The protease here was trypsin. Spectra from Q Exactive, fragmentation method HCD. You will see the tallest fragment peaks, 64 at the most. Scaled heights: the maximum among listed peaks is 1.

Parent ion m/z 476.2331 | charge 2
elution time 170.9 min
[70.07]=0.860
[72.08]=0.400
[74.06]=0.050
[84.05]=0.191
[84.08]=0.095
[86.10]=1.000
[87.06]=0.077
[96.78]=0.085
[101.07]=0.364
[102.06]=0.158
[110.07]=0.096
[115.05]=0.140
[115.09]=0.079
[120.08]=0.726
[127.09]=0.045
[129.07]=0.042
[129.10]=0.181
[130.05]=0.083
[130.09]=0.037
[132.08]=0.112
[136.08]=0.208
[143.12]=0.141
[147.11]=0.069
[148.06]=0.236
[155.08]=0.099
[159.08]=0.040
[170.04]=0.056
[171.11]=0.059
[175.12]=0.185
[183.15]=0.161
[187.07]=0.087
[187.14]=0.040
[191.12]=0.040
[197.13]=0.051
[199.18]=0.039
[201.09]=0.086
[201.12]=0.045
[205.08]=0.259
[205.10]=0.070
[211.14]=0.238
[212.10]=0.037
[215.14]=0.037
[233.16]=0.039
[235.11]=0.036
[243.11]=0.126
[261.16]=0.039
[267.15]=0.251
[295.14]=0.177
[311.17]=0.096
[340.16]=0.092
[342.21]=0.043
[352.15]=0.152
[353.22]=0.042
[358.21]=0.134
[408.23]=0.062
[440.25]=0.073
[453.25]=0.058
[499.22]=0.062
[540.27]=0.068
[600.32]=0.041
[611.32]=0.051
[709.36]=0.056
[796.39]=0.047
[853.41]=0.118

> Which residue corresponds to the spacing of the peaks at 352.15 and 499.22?
The residue matching the gap of 147.07 is phenylalanine (F), residue mass 147.07.

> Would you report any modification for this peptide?
No, there is none to report.

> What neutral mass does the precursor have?
Taking the proton mass 1.00728 off the m/z and then multiplying by 2 gives 950.452 Da.

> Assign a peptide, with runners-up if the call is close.
GGQPLFFGE (0.99)

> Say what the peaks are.
- imm. P, 70.07
- imm. E-H2O, 84.05
- imm. L/I, 86.10
- a2+, 87.06
- imm. Q, 101.07
- imm. E, 102.06
- b2+, 115.05
- imm. F, 120.08
- y1-H2O+, 130.05
- y1+, 148.06
- int(PL-CO), 183.15
- y2-H2O+, 187.07
- y2+, 205.08
- int(FG), 205.10
- int(PL), 211.14
- int(LF-CO), 233.16
- b3+, 243.11
- int(LF), 261.16
- int(FF-CO), 267.15
- int(FF), 295.14
- b4+, 340.16
- y3+, 352.15
- int(PLF), 358.21
- int(LFF), 408.23
- b5+, 453.25
- y4+, 499.22
- b6+, 600.32
- y6+, 709.36

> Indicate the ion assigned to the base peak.
Assignment for m/z 86.10: imm. L/I, i.e. the immonium ion of leucine or isoleucine.

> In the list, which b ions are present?
b2, b3, b4, b5 and b6.